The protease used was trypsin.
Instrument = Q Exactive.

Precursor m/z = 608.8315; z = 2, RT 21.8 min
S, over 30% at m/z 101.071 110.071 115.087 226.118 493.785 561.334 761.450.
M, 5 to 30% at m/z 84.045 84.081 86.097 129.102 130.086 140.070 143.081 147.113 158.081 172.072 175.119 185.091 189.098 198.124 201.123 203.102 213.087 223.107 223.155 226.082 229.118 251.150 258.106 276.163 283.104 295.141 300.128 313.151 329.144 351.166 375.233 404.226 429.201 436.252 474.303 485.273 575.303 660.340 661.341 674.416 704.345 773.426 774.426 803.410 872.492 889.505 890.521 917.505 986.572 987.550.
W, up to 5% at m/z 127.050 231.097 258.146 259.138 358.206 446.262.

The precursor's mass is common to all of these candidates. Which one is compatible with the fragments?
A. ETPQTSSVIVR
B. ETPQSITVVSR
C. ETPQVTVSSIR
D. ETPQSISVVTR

Which one? D, ETPQSISVVTR.

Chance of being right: 99%
Assigned peaks: imm. E-H2O 84.045; imm. L/I 86.097; imm. Q 101.071; y1 175.119; int(PQ-CO) 198.124; int(SI) 201.123; a2 203.102; b2-H2O 213.087; int(PQ) 226.118; b2 231.097; y2-NH3 259.138; y2 276.163; int(PQS-H2O) 295.141; int(PQS) 313.151; y3-NH3 358.206; y3 375.233; y8-H2O++ 436.252; y4 474.303; y9-NH3++ 485.273; y9++ 493.785; y5 561.334; y6 674.416; y7 761.450; y8-NH3 872.492; y8 889.505; y9 986.572